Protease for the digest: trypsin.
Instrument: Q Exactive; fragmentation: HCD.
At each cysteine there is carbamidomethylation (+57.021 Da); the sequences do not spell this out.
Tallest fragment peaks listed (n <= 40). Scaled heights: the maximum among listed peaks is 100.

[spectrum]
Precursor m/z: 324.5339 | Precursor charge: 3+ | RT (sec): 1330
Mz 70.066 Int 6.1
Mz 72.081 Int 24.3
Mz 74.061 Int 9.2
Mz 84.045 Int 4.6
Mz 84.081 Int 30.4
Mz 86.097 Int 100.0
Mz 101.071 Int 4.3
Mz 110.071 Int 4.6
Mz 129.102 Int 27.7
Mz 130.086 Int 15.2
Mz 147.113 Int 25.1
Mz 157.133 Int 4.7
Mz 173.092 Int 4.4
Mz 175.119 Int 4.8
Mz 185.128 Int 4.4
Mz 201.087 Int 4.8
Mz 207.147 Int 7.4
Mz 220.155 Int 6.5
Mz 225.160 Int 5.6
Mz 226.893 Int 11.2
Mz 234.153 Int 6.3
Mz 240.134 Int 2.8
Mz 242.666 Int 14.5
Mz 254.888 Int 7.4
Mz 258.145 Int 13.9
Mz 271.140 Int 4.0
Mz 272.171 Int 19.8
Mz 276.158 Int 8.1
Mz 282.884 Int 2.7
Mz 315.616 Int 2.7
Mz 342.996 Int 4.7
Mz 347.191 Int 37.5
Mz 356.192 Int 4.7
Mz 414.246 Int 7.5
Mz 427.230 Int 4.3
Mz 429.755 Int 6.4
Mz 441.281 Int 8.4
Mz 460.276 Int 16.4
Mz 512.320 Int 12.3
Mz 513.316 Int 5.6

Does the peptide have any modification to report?
The answer is no.

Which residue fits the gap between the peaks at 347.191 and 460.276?
Observed 113.085, residue mass 113.084, matched to leucine or isoleucine (L/I).

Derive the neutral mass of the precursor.
Take the m/z, subtract 1.00728, multiply what remains by 3, and you get 970.580 Da.

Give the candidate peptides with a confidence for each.
#1 LKQAAIAEK (confidence 0.99)

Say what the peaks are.
74.061: y1++; 84.045: Imm-E-H2O; 84.081: Imm-K-NH3; 86.097: Imm-L/I; 101.071: Imm-Q; 129.102: y1-H2O; 130.086: y1-NH3; 147.113: y1; 157.133: internal AI-CO; 173.092: internal AE-CO; 185.128: internal AI; 201.087: internal AE; 225.160: b2-NH3; 258.145: y2-H2O; 271.140: internal QAA; 276.158: y2; 347.191: y3; 429.755: y8++; 441.281: b4; 460.276: y4; 512.320: b5

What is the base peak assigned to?
The ion Imm-L/I gives the peak at m/z 86.097; it corresponds to the immonium ion of leucine or isoleucine.

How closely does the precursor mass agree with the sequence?
The theoretical value, m/z 324.5343, yields a relative error of -1.3 ppm.

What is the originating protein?
Myomesin-1 (Myom1, Q62234), residues 1543 to 1551.